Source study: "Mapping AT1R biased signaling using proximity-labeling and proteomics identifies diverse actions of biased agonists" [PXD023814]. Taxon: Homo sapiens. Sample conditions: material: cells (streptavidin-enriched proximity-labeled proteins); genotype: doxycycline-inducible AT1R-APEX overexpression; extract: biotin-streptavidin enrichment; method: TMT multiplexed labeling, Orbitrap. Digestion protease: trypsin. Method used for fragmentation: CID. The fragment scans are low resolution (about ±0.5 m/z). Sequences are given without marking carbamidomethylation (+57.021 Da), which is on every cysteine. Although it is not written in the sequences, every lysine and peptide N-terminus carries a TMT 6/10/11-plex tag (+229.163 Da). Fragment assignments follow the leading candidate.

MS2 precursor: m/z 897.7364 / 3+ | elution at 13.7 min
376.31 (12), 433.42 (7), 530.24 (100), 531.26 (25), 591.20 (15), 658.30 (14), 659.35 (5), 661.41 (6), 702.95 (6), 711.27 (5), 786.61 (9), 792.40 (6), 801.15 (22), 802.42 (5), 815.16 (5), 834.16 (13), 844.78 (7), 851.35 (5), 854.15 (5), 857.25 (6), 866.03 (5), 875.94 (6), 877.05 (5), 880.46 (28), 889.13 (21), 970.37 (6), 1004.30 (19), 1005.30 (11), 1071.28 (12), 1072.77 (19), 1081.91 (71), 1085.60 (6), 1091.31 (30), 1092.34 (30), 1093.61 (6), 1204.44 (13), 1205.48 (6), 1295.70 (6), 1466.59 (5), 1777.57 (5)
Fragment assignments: 376.31 (y1), 433.42 (y2), 530.24 (y3), 658.30 (y4), 801.15 (y13++), 844.78 (y14++), 1071.28 (y17++), 857.25 (b4), 1004.30 (b5), 1091.31 (b6), 889.13 (b13++), 1081.91 (b16++), 815.16 (b12-H2O++), 1072.77 (b16-H2O++ or b16-NH3++), 531.26 (y3 isotope), 659.35 (y4 isotope), 1005.30 (b5 isotope)
Likeliest peptide: CCFCFSPGGEDTEEQQPGK [99%]
Formula: C107[13C]8H173N27[15N]2O39S3
Calculated mass: 2690.1817 Da
Error: +2.1 ppm
Bond coverage: 9 of 18
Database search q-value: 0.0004
Protein match: Serine incorporator 5 (SERINC5, Q86VE9)
Position in protein: 355-373
Species: Homo sapiens
Precursor neutral mass: 2690.187 Da
Stretches of unproven order: C1-C2, F3-C4, P7-E13, E14-Q15